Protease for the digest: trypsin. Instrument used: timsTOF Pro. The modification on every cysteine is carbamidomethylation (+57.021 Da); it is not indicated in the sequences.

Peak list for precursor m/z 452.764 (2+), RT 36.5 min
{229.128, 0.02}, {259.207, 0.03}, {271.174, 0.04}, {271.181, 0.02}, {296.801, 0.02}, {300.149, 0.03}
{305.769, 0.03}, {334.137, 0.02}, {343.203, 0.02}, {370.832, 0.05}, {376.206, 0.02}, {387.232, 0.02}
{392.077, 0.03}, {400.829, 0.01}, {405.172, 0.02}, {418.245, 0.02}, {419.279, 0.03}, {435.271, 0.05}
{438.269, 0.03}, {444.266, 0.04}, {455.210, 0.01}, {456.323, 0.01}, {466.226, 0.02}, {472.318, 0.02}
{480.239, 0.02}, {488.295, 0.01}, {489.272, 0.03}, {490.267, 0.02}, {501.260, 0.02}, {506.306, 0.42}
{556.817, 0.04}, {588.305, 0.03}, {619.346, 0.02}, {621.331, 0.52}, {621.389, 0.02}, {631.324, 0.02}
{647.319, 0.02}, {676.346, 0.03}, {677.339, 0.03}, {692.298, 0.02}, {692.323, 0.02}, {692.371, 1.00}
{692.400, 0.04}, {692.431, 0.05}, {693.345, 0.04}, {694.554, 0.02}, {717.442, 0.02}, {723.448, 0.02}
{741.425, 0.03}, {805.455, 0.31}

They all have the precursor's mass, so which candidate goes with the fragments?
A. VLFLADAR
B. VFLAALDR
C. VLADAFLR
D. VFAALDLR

Candidate C.

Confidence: 0.99
Labelled peaks: {"692.371": "y6+", "621.331": "y5+", "506.306": "y4+", "805.455": "y7+", "435.271": "y3+", "271.174": "y2-NH3+", "334.137": "int(DAF)", "418.245": "y3-NH3+", "488.295": "y4-H2O+"}